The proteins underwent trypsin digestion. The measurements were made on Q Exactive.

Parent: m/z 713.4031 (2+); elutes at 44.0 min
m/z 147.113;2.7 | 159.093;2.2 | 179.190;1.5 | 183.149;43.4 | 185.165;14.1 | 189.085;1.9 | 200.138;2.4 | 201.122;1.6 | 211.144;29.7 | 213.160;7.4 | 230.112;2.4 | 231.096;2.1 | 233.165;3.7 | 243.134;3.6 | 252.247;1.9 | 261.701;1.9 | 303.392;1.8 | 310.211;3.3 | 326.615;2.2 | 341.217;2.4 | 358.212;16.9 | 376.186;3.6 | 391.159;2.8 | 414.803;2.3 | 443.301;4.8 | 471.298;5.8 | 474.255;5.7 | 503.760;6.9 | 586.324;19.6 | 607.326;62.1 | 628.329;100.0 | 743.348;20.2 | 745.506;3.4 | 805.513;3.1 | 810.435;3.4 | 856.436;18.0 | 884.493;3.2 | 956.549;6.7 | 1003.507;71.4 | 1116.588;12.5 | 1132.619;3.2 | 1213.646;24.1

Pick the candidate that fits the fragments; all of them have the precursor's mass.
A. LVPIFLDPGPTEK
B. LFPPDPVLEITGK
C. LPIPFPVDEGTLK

Option A: LVPIFLDPGPTEK.

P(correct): 99%
Annotated peaks:
y1 147.113
y4 474.255
y6 628.329
y7 743.348
y8 856.436
y9 1003.507
y10 1116.588
y11 1213.646
y11^2 607.326
b2 213.160
b3 310.211
a2 185.165
int PI-CO 183.149
int PI 211.144
int TE 231.096
int PIF 358.212
int FLD 376.186
int PIFL 471.298
int PIFLD 586.324